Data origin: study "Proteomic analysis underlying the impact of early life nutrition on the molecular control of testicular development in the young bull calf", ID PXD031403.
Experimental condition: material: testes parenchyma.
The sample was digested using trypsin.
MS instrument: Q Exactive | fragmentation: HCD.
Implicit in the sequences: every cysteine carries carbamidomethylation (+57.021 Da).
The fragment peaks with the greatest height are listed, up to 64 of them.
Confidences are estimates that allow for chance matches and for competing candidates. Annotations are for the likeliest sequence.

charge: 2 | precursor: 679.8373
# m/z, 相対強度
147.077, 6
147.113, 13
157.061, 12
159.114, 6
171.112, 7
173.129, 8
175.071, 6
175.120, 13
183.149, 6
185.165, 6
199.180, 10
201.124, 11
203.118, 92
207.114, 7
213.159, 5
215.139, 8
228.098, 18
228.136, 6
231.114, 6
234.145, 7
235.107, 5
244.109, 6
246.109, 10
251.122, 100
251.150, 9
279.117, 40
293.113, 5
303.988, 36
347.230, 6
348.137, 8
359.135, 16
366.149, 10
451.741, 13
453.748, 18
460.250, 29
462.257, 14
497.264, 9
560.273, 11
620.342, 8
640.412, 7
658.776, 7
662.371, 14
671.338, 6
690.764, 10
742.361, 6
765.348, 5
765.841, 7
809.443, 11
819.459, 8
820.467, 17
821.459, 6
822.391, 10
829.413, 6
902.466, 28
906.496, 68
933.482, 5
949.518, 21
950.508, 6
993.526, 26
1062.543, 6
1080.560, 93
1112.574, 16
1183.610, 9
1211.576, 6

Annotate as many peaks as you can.
147.113 = y(1) +K, 234.145 = y(2) +S, 347.230 = y(3) +L, 462.257 = y(4) +D, 662.371 = y(6) +SL, 809.443 = y(7) +F, 906.496 = y(8) +P, 453.748 = y(8)++, 993.526 = y(9) +S, 497.264 = y(9)++, 1080.560 = y(10) +S, 279.117 = b(2) +FM, 366.149 = b(3) +S, 1062.543 = y(10)-H2O, 348.137 = b(3)-H2O, 251.122 = a(2), 147.077 = SS-CO internal, 157.061 = SS-H2O internal, 173.129 = SL-CO internal, 175.071 = SS internal, 201.124 = SL internal, 207.114 = FS-CO internal, 235.107 = FS internal, 560.273 = PFSLD internal

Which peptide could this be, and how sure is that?
FMSSPFSLDLSK - confident

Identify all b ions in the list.
b2 and b3.

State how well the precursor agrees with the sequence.
m/z (calc) = 679.8367; error = +0.9 ppm.